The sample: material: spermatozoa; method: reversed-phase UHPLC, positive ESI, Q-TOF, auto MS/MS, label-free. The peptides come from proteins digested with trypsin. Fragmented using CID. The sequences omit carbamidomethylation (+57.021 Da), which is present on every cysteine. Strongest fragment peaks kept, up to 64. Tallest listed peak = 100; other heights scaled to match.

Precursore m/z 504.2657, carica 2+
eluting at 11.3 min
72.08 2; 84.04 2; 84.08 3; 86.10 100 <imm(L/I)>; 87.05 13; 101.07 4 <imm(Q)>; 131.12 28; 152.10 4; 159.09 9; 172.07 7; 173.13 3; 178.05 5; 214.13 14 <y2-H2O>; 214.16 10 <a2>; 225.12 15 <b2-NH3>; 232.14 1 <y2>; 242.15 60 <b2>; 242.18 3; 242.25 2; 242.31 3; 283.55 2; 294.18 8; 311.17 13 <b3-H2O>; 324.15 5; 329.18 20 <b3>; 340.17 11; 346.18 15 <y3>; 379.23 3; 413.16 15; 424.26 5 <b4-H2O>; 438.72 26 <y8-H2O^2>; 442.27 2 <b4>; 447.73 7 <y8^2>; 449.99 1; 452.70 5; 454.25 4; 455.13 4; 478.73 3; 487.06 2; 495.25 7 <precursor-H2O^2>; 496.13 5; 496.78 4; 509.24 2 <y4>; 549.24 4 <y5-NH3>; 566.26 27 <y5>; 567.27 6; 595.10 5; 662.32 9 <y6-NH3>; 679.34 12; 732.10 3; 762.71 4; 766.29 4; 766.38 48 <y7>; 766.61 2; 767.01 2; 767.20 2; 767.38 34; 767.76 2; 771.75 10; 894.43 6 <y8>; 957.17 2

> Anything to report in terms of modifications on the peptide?
No.

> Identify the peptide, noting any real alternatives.
LQSLGYNGR
Posterior probability: 99%